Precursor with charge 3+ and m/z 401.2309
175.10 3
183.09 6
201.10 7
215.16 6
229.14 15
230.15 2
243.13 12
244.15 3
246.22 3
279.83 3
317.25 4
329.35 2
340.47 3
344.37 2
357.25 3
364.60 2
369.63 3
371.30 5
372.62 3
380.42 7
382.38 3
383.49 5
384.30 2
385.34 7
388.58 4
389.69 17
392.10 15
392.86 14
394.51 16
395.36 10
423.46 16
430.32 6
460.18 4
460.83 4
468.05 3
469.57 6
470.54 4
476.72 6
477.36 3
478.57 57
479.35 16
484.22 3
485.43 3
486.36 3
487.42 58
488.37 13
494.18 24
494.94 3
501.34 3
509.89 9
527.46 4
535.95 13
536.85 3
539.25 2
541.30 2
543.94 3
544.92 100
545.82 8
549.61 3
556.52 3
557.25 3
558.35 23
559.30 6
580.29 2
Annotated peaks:
y2 246.22
y7^2+ 423.46
y9^2+ 544.92
b2 229.14
b3 357.25
y9-H2O^2+ 535.95
b8^2+ or y8-H2O^2+ 478.57
y4 or y8^2+ 487.42
First choice: LDQTKEQLVK
Assignment confidence: good, 90%
Observed mass: 1200.671 Da | Stretches of unproven order: T4-L8, V9-K10

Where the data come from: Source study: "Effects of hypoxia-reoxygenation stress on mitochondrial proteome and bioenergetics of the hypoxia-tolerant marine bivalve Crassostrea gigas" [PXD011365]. The sample was prepared from Magallana gigas. Conditions of this sample: material: gill mitochondria; extract: phosphoprotein-enriched mitochondrial proteins. The peptides come from proteins digested with trypsin. The fragment scans are low resolution (about ±0.5 m/z).